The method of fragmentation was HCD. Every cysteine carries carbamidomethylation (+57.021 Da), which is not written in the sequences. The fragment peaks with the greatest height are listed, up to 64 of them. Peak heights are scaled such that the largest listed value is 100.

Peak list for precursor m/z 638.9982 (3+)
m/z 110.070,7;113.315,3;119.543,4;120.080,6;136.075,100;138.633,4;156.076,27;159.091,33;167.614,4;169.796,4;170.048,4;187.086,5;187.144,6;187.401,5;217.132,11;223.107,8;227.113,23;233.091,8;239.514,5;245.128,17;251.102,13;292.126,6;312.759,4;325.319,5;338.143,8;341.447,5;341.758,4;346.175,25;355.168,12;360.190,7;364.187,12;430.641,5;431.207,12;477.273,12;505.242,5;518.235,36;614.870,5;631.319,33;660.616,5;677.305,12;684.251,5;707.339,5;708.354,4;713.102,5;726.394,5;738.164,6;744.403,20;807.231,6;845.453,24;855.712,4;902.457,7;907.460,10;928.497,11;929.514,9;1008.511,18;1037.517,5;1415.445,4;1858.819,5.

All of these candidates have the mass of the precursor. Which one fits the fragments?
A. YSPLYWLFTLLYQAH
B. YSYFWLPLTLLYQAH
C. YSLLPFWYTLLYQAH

C fits best.

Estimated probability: 99%
Fragment ions: Imm-H at 110.070, Imm-F at 120.080, Imm-Y at 136.075, y1 at 156.076, Imm-W at 159.091, int. PF-CO at 217.132, a2 at 223.107, y2 at 227.113, b2-H2O at 233.091, int. PF at 245.128, b2 at 251.102, int. YQ at 292.126, y3-NH3 at 338.143, b3-H2O at 346.175, y3 at 355.168, b3 at 364.187, int. PFW at 431.207, b4 at 477.273, y4 at 518.235, y5 at 631.319, y6 at 744.403, y7 at 845.453, b7 at 907.460, y8 at 1008.511